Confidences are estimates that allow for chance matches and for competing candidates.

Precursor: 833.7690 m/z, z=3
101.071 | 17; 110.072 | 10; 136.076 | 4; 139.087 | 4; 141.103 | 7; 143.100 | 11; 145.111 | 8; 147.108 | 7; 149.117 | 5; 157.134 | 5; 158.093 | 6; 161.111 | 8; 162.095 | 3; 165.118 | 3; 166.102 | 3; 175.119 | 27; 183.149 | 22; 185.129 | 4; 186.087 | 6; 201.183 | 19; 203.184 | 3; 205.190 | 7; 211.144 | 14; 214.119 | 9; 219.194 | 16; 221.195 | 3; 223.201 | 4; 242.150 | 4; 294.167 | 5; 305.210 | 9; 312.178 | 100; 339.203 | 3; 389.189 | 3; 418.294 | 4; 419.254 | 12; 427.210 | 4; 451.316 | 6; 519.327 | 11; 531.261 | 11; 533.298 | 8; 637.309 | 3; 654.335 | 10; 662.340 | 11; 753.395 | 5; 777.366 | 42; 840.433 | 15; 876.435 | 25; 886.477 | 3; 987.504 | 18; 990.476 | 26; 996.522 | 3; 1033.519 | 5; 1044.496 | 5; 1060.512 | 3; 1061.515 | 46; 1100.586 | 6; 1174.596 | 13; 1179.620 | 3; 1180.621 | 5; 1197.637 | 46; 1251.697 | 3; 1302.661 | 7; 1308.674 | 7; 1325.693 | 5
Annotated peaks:
- imm(Q), 101.071
- imm(H), 110.072
- int AI-CO, 157.134
- y1-NH3, 158.093
- y1, 175.119
- int PL-CO, 183.149
- int AI, 185.129
- int NA, 186.087
- int PL, 211.144
- int VN, 214.119
- int IQ, 242.150
- y2-H2O, 294.167
- tag ion, 305.210
- y2, 312.178
- int IQP, 339.203
- b1, 419.254
- b2, 533.298
- y5-NH3, 637.309
- y5, 654.335
- b3, 662.340
- y6, 753.395
- b4, 777.366
- y7, 840.433
- b5, 876.435
- y8, 987.504
- b6, 990.476
- a7, 1033.519
- b7-NH3, 1044.496
- b7, 1061.515
- y9, 1100.586
- b8, 1174.596
- y10-H2O, 1179.620
- y10-NH3, 1180.621
- y10, 1197.637
- b9, 1302.661
- y11-NH3, 1308.674
- y11, 1325.693
Shortlist:
#1 [+304.2054]-NNEDVNAIQPLFSVNIDHR - 0.99
Modifications: an iTRAQ 8-plex tag on the N-terminus
Monoisotopic mass: 2498.2821 Da
Error: +1.2 ppm
Explained intensity: 77%
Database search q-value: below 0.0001

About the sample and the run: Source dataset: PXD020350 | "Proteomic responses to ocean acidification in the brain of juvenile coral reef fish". Sample: Acanthochromis polyacanthus. Conditions of this sample: material: whole brain; time: juvenile, 5 weeks old; extract: protein, tryptic peptides, SCX fractionated; mixed channels: control and elevated CO2 (short-term, long-term, inter-generational) for sensitive and tolerant parental phenotypes. Proteins were subjected to digestion with trypsin. Mass spectrometer used: Q Exactive HF.